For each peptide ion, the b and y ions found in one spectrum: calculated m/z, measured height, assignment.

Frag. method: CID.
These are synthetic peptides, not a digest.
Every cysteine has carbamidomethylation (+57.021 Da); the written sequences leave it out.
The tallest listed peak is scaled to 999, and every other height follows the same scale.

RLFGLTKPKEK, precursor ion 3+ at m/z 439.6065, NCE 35
{147.113, 142} = y_1;
{202.629, 3} = y_3++;
{209.134, 12} = b_3++;
{251.155, 49} = y_4++;
{270.192, 40} = b_2;
{276.155, 47} = y_2;
{294.187, 19} = b_5++;
{315.203, 54} = y_5++;
{344.711, 81} = b_6++;
{365.727, 94} = y_6++;
{404.250, 34} = y_3;
{408.758, 11} = b_7++;
{422.269, 88} = y_7++;
{457.285, 56} = b_8++;
{474.282, 347} = b_4;
{501.303, 999} = y_4;
{521.332, 667} = b_9++;
{524.313, 33} = y_9++;
{580.856, 30} = y_10++;
{585.853, 629} = b_10++;
{587.366, 643} = b_5;
{629.398, 146} = y_5;
{688.414, 629} = b_6;
{730.446, 92} = y_6;
{816.509, 210} = b_7;
{843.530, 3} = y_7;
{900.551, 8} = y_8;
{913.562, 2} = b_8;
{1041.657, 2} = b_9;
{1047.620, 4} = y_9;
{1160.704, 2} = y_10

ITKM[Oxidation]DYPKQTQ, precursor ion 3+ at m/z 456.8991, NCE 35
{147.076, 87} = y_1;
{172.121, 2} = b_3++;
{215.139, 79} = b_2;
{248.124, 46} = y_2;
{252.642, 3} = y_4++;
{301.169, 390} = y_5++;
{303.152, 97} = b_5++;
{382.701, 81} = y_6++;
{384.683, 830} = b_6++;
{433.210, 78} = b_7++;
{440.214, 95} = y_7++;
{490.269, 11} = b_4;
{497.257, 40} = b_8++;
{504.278, 73} = y_4;
{513.732, 7} = y_8++;
{561.287, 185} = b_9++;
{577.779, 247} = y_9++;
{601.330, 999} = y_5;
{605.296, 137} = b_5;
{611.810, 679} = b_10++;
{628.303, 293} = y_10++;
{764.394, 33} = y_6;
{768.360, 235} = b_6;
{865.412, 3} = b_7;
{993.507, 4} = b_8;
{1026.456, 4} = y_8

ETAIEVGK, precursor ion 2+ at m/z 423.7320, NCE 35
{147.113, 10} = y_1;
{204.134, 280} = y_2;
{216.626, 1} = y_4++;
{231.098, 17} = b_2;
{273.168, 7} = y_5++;
{302.135, 6} = b_3;
{303.203, 250} = y_3;
{308.687, 50} = y_6++;
{359.211, 40} = y_7++;
{415.219, 798} = b_4;
{432.245, 999} = y_4;
{544.261, 3} = b_5;
{545.329, 138} = y_5;
{616.366, 90} = y_6;
{643.330, 4} = b_6;
{700.351, 1} = b_7;
{717.414, 2} = y_7

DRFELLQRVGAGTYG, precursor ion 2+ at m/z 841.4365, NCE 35
{239.103, 2} = y_2;
{272.135, 10} = b_2;
{340.150, 2} = y_3;
{397.172, 1} = y_4;
{419.204, 4} = b_3;
{468.209, 2} = y_5;
{511.275, 3} = y_10++;
{525.230, 7} = y_6;
{529.791, 25} = b_8++;
{548.246, 42} = b_4;
{579.325, 8} = b_9++;
{607.836, 7} = b_10++;
{624.299, 8} = y_7;
{632.338, 1} = y_12++;
{643.354, 9} = b_11++;
{661.330, 17} = b_5;
{671.865, 10} = b_12++;
{722.389, 16} = b_13++;
{774.414, 40} = b_6;
{780.400, 33} = y_8;
{783.923, 999} = y_14++;
{803.920, 37} = b_14++;
{902.473, 26} = b_7;
{908.458, 31} = y_9;
{1021.543, 46} = y_10;
{1058.574, 7} = b_8;
{1134.627, 99} = y_11;
{1157.643, 2} = b_9;
{1214.664, 1} = b_10;
{1263.669, 22} = y_12;
{1285.701, 1} = b_11;
{1342.723, 1} = b_12;
{1410.738, 48} = y_13;
{1443.770, 1} = b_13;
{1606.834, 1} = b_14

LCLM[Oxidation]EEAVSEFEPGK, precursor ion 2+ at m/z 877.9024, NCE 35
{274.122, 46} = b_2;
{301.187, 451} = y_3;
{387.206, 53} = b_3;
{397.190, 3} = y_7++;
{430.230, 117} = y_4;
{534.241, 68} = b_4;
{546.764, 8} = y_10++;
{577.298, 167} = y_5;
{611.285, 7} = y_11++;
{663.284, 72} = b_5;
{684.803, 15} = y_12++;
{706.341, 183} = y_6;
{741.345, 107} = y_13++;
{792.327, 203} = b_6;
{793.373, 999} = y_7;
{821.360, 110} = y_14++;
{863.364, 226} = b_7;
{892.441, 282} = y_8;
{962.432, 510} = b_8;
{963.478, 414} = y_9;
{1049.464, 67} = b_9;
{1092.521, 191} = y_10;
{1178.507, 146} = b_10;
{1221.563, 305} = y_11;
{1325.575, 225} = b_11;
{1368.599, 203} = y_12;
{1454.618, 721} = b_12;
{1481.683, 263} = y_13;
{1551.671, 13} = b_13;
{1608.692, 21} = b_14;
{1641.714, 1} = y_14

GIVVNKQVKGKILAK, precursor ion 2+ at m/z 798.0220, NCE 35
{270.181, 92} = b_3;
{331.234, 87} = y_3;
{369.250, 28} = b_4;
{370.227, 17} = b_7++;
{379.268, 5} = y_7++;
{428.803, 4} = y_8++;
{444.318, 87} = y_4;
{483.293, 74} = b_5;
{492.832, 7} = y_9++;
{512.319, 11} = b_10++;
{556.879, 33} = y_10++;
{572.413, 32} = y_5;
{576.367, 59} = b_11++;
{611.388, 145} = b_6;
{613.901, 101} = y_11++;
{629.434, 260} = y_6;
{632.909, 106} = b_12++;
{663.435, 237} = y_12++;
{689.451, 337} = b_13++;
{712.969, 211} = y_13++;
{724.969, 999} = b_14++;
{739.446, 144} = b_7;
{757.529, 215} = y_7;
{769.511, 36} = y_14++;
{838.515, 246} = b_8;
{856.598, 163} = y_8;
{966.609, 189} = b_9;
{984.656, 229} = y_9;
{1023.631, 40} = b_10;
{1112.751, 144} = y_10;
{1151.726, 107} = b_11;
{1226.794, 198} = y_11;
{1264.810, 136} = b_12;
{1325.863, 68} = y_12;
{1377.894, 100} = b_13;
{1424.931, 14} = y_13;
{1448.931, 40} = b_14